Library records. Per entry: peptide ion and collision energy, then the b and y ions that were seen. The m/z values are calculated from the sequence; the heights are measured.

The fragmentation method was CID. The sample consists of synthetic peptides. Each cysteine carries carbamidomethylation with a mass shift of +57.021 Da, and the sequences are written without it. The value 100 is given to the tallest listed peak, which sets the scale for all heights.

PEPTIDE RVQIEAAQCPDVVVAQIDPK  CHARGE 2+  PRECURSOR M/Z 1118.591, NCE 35
<pre>
1993.017 = 100% (b18)
997.012 = 38% (b18^2)
1268.605 = 29% (b11)
1056.526 = 28% (b9)
896.495 = 25% (b8)
1565.810 = 24% (b14)
1466.742 = 18% (b13)
968.578 = 16% (y9)
626.362 = 15% (b5)
1367.674 = 15% (b12)
1468.746 = 14% (y13)
768.436 = 12% (b7)
939.499 = 11% (b17^2)
671.372 = 9% (y6)
733.875 = 9% (b13^2)
869.509 = 9% (y8)
1083.604 = 9% (y10)
1180.657 = 8% (y11)
1636.848 = 8% (b15)
770.441 = 6% (y7)
882.957 = 6% (b16^2)
1045.539 = 6% (b19^2)
1340.688 = 6% (y12)
1610.821 = 6% (y15)
1877.990 = 6% (b17)
697.399 = 5% (b6)
783.409 = 5% (b14^2)
1040.541 = 5% (y19^2)
497.319 = 4% (b4)
684.340 = 4% (b12^2)
818.927 = 4% (b15^2)
991.007 = 4% (y18^2)
1764.906 = 4% (b16)
600.335 = 3% (y5)
634.806 = 3% (b11^2)
1539.784 = 3% (y14)
359.193 = 2% (y3)
472.277 = 2% (y4)
577.293 = 2% (b10^2)
590.832 = 2% (y11^2)
670.848 = 2% (y12^2)
734.877 = 2% (y13^2)
870.435 = 2% (y16^2)
926.977 = 2% (y17^2)
1153.578 = 2% (b10)
384.235 = 1% (b3)
542.306 = 1% (y10^2)
805.914 = 1% (y15^2)
</pre>

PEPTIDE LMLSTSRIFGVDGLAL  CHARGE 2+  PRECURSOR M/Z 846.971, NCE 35
<pre>
1205.671 = 100% (b11)
781.424 = 81% (b15^2)
1049.581 = 69% (b9)
745.905 = 47% (b14^2)
724.909 = 40% (y14^2)
902.513 = 36% (b8)
791.430 = 32% (y8)
644.361 = 27% (y7)
488.271 = 23% (y5)
689.363 = 22% (b13^2)
789.429 = 16% (b7)
1320.698 = 12% (b12)
790.429 = 11% (y15^2)
904.514 = 10% (y9)
1106.603 = 10% (b10)
660.853 = 9% (b12^2)
603.339 = 8% (b11^2)
668.367 = 8% (y13^2)
587.340 = 7% (y6)
1377.719 = 6% (b13)
1147.647 = 5% (y11)
1335.727 = 5% (y13)
1490.804 = 5% (b14)
358.216 = 4% (b3)
624.851 = 4% (y12^2)
633.328 = 4% (b6)
1060.615 = 4% (y10)
1248.695 = 4% (y12)
373.245 = 3% (y4)
546.296 = 3% (b5)
553.805 = 2% (b10^2)
1448.811 = 2% (y14)
316.223 = 1% (y3)
445.248 = 1% (b4)
574.327 = 1% (y11^2)
</pre>

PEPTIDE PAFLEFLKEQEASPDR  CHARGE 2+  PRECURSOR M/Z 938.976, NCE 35
<pre>
1059.506 = 100% (y9)
1319.659 = 78% (y11)
1172.591 = 60% (y10)
802.369 = 54% (y7)
931.412 = 50% (y8)
705.361 = 47% (b6)
854.931 = 45% (y14^2)
1448.702 = 43% (y12)
818.445 = 38% (b7)
1403.721 = 33% (b12)
545.268 = 32% (y5)
1490.753 = 32% (b13)
474.231 = 29% (y4)
1332.683 = 29% (b11)
558.292 = 23% (b5)
1702.832 = 22% (b15)
387.199 = 21% (y3)
1075.582 = 21% (b9)
674.310 = 19% (y6)
890.449 = 19% (y15^2)
781.396 = 17% (y13^2)
1203.641 = 17% (b10)
794.406 = 15% (b14^2)
316.166 = 14% (b3)
660.333 = 10% (y11^2)
946.540 = 10% (b8)
429.250 = 9% (b4)
1561.786 = 8% (y13)
530.257 = 7% (y9^2)
724.854 = 7% (y12^2)
851.920 = 4% (b15^2)
473.773 = 2% (b8^2)
538.295 = 2% (b9^2)
586.799 = 2% (y10^2)
666.845 = 2% (b11^2)
1708.854 = 2% (y14)
602.324 = 1% (b10^2)
702.364 = 1% (b12^2)
745.880 = 1% (b13^2)
1587.805 = 1% (b14)
</pre>

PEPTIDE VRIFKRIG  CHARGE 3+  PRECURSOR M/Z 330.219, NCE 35
<pre>
473.319 = 100% (y4)
445.290 = 75% (y7^2)
345.224 = 72% (y3)
369.261 = 60% (b3)
310.698 = 54% (y5^2)
400.766 = 46% (b6^2)
256.177 = 45% (b2)
516.329 = 36% (b4)
128.592 = 26% (b2^2)
367.240 = 19% (y6^2)
237.163 = 11% (y4^2)
189.123 = 8% (y2)
620.388 = 8% (y5)
457.308 = 6% (b7^2)
258.668 = 5% (b4^2)
322.716 = 4% (b5^2)
185.134 = 2% (b3^2)
</pre>

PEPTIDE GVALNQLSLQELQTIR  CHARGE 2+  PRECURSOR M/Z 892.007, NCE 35
<pre>
1087.611 = 100% (y9)
517.309 = 43% (y4)
759.436 = 36% (y6)
1200.695 = 36% (y10)
630.393 = 32% (y5)
1000.579 = 28% (y8)
1266.705 = 28% (b12)
1394.764 = 25% (b13)
389.251 = 24% (y3)
1442.796 = 19% (y12)
1608.896 = 19% (b15)
1328.753 = 18% (y11)
696.404 = 16% (b7)
1153.621 = 15% (b11)
813.962 = 14% (y14^2)
778.444 = 13% (y13^2)
863.497 = 13% (y15^2)
1024.579 = 13% (b10)
783.436 = 9% (b8)
1495.812 = 7% (b14)
583.320 = 6% (b6)
721.902 = 6% (y12^2)
288.203 = 4% (y2)
341.218 = 3% (b4)
455.261 = 3% (b5)
664.880 = 3% (y11^2)
896.520 = 2% (b9)
500.793 = 1% (y8^2)
544.309 = 1% (y9^2)
887.495 = 1% (y7)
1555.880 = 1% (y13)
</pre>

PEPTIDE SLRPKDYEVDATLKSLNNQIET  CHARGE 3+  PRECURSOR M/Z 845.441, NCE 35
<pre>
1143.608 = 100% (b20^2)
1087.066 = 58% (b19^2)
908.994 = 32% (b16^2)
1088.573 = 29% (b9)
966.015 = 26% (b17^2)
744.888 = 25% (b13^2)
808.936 = 25% (b14^2)
1023.037 = 16% (b18^2)
688.346 = 12% (b12^2)
602.304 = 7% (b10^2)
637.822 = 5% (b11^2)
1046.548 = 5% (y9)
357.224 = 4% (b3)
544.790 = 4% (b9^2)
697.399 = 4% (b6)
718.337 = 4% (y6)
918.453 = 4% (y8)
919.463 = 4% (y16^2)
1208.129 = 4% (b21^2)
604.294 = 3% (y5)
1089.550 = 3% (y19^2)
1159.632 = 3% (y10)
582.372 = 1% (b5)
989.505 = 1% (b8)
1203.600 = 1% (b10)
</pre>